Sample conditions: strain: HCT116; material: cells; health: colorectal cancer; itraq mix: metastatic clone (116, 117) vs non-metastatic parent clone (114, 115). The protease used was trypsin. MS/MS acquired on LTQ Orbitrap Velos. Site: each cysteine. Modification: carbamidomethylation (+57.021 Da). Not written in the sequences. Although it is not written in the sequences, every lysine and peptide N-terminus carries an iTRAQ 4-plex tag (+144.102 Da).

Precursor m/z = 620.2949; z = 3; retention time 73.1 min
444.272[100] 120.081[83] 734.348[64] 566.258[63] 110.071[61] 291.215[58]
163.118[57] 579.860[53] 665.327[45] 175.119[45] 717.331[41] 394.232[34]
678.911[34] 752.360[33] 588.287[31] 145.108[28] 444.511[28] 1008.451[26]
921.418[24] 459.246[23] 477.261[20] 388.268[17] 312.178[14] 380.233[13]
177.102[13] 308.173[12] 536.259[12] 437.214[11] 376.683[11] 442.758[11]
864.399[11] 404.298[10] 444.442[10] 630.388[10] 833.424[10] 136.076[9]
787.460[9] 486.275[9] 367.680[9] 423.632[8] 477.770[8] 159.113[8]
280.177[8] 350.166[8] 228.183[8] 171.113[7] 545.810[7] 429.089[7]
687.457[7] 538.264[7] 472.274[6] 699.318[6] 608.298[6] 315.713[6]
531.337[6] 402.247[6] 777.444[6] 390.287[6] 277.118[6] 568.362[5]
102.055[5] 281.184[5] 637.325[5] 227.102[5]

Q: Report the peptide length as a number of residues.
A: Residue count: 14.

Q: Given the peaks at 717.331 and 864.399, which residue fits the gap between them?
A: Measured gap 147.068 versus residue mass 147.068: a match to phenylalanine (F).

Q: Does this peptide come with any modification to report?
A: Modifications to report: none.

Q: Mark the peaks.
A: 120.081 [F immonium] | 734.348 [b5-H2O] | 566.258 [b3] | 110.071 [H immonium] | 665.327 [b4] | 175.119 [y1] | 717.331 [y5] | 752.360 [b5] | 588.287 [y4] | 145.108 [tag ion] | 1008.451 [y8] | 921.418 [y7] | 459.246 [y3] | 312.178 [y2] | 308.173 [b1] | 437.214 [b2] | 864.399 [y6] | 833.424 [b6-H2O] | 136.076 [Y immonium] | 280.177 [a1] | 350.166 [y5-H2O^2] | 538.264 [a3] | 699.318 [y5-H2O] | 277.118 [FE internal] | 102.055 [E immonium]

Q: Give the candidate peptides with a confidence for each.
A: YEEVSVSGFEEFHR
Confidence: 0.99

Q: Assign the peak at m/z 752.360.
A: m/z 752.360 is identified as b5, representing the first 5 residues (YEEVS), charge 1+.

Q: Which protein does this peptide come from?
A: Thioredoxin domain-containing protein 17 (TXNDC17, Q9BRA2), residues 4 to 17.

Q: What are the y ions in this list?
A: y1, y2, y3, y4, y5, y6, y7 and y8.